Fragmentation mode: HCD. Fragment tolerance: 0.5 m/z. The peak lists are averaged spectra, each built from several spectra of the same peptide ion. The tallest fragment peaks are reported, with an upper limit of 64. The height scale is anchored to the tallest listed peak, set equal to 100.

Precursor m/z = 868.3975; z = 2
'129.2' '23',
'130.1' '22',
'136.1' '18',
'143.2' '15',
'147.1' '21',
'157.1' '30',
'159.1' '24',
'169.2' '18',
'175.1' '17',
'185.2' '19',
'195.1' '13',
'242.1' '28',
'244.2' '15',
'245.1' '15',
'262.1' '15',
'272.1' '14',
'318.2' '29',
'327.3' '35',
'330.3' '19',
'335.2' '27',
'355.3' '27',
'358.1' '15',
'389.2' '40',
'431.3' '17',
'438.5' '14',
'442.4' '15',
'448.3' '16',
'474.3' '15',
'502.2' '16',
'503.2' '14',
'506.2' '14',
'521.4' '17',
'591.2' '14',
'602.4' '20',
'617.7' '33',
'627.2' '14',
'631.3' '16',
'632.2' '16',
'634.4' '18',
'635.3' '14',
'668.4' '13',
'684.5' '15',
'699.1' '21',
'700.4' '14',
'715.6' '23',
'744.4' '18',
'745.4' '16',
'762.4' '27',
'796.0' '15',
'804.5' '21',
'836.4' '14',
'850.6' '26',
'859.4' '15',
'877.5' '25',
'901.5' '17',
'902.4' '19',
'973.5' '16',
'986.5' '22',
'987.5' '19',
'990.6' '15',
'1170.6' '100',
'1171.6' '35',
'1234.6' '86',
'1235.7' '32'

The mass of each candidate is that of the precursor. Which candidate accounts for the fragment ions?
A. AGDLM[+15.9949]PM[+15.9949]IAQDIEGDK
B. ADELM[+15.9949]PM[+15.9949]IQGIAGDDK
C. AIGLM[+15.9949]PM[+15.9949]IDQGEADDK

C, which is AIGLM[+15.9949]PM[+15.9949]IDQGEADDK. For the b and y ions, the match counts are 7 for A, 2 for B and 14 for C.

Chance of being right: 99%
What each peak is: y1-H2O+ = 129.2, y1+ = 147.1, a2+ = 157.1, b2+ = 185.2, b3+ = 242.1, y2-H2O+ = 244.2, y2+ = 262.1, a4+ = 327.3, b4+ = 355.3, y4+ = 448.3, a5+ = 474.3, b5+ = 502.2, y11++ = 617.7, y6+ = 634.4, y7-H2O+ = 744.4, y7+ = 762.4, y8+ = 877.5, y9-NH3+ = 973.5, y9+ = 990.6, y11+ = 1234.6, y11+ iso1 = 1235.7